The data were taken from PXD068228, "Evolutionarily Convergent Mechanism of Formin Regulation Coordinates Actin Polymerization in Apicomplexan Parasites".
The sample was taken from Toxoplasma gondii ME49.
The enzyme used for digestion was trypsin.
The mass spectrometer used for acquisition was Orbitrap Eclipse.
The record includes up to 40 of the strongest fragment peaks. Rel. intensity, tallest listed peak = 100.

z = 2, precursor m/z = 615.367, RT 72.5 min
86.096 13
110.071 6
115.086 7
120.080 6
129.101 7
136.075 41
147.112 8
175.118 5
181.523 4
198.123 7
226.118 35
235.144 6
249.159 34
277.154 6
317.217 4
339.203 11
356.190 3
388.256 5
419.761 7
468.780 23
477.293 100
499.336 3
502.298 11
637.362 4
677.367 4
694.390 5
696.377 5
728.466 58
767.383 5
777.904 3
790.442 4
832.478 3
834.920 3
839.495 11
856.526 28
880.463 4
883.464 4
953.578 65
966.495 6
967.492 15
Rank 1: LYPQILNAGIK
Certainty: 0.99
Elemental formula: C58H96N14O15
Monoisotopic mass: 1228.7180 Da
Cleavages seen: 7 of 10
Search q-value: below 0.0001
Protein's organism: Toxoplasma gondii
Peak annotations:
86.096	Imm-L/I
129.101	y_1-H2O
136.075	Imm-Y
147.112	y_1
198.123	int. PQ-CO
226.118	int. PQ
249.159	a_2
277.154	b_2
317.217	y_3
339.203	int. PQI
356.190	int. LNAG
388.256	y_4
468.780	y_9-NH3^2
477.293	y_9^2
502.298	y_5
637.362	int. PQILNA
728.466	y_7
839.495	y_8-NH3
856.526	y_8
953.578	y_9